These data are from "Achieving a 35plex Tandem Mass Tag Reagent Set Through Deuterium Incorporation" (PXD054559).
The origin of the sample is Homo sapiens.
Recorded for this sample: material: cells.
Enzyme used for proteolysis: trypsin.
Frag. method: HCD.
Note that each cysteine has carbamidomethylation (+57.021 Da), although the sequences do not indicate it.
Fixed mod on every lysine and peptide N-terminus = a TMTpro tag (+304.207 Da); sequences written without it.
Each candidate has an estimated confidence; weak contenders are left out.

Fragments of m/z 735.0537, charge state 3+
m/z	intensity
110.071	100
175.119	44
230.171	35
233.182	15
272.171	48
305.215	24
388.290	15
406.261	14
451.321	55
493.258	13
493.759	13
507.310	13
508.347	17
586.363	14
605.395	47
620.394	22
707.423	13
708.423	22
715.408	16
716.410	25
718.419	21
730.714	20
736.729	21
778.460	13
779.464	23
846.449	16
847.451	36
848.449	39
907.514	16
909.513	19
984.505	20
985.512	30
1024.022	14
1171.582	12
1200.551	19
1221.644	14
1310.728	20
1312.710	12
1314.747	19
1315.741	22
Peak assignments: 175.119 -> y1 | 586.363 -> y5 | 715.408 -> y6 | 846.449 -> y7 | 406.261 -> b1 | 507.310 -> b2 | 620.394 -> b3 | 707.423 -> b4 | 778.460 -> b5 | 907.514 -> b6 | 110.071 -> immonium H | 305.215 -> intact tag
Likeliest peptide: TTLSAEQNAHMEAVLQR (confidence 99%)
Share of listed intensity explained: 31%
Cleavages seen: 10 of 16
Organism: Homo sapiens
Measured neutral mass: 2202.139 Da
Residues whose order the peaks leave open: Q7-H10, A13-Q16